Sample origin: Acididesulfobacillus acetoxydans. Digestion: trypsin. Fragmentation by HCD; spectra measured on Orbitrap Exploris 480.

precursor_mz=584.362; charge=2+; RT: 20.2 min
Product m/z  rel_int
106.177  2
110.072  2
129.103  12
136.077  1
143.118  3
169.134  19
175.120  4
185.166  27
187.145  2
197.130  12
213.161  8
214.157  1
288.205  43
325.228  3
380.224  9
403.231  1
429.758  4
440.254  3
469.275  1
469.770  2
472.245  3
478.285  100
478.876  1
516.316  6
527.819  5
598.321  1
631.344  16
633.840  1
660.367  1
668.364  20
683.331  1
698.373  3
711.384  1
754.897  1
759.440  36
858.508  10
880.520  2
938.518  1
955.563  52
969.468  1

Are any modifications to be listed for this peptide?
No, there is none to report.

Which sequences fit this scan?
LVPVKDLDLR [99%]

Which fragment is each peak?
internal VP-CO (169.134) | y1 (175.120) | a2 (185.166) | internal VP (197.130) | b2 (213.161) | y2 (288.205) | internal PVK (325.228) | y6++ (380.224) | y3 (403.231) | y7++ (429.758) | internal PVKD (440.254) | y8-H2O++ (469.275) | y8-NH3++ (469.770) | internal KDLD (472.245) | y8++ (478.285) | y4 (516.316) | y9++ (527.819) | y5 (631.344) | internal PVKDLD (668.364) | y6 (759.440) | y7 (858.508) | b8 (880.520) | y8 (955.563)

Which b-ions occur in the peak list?
b2 and b8.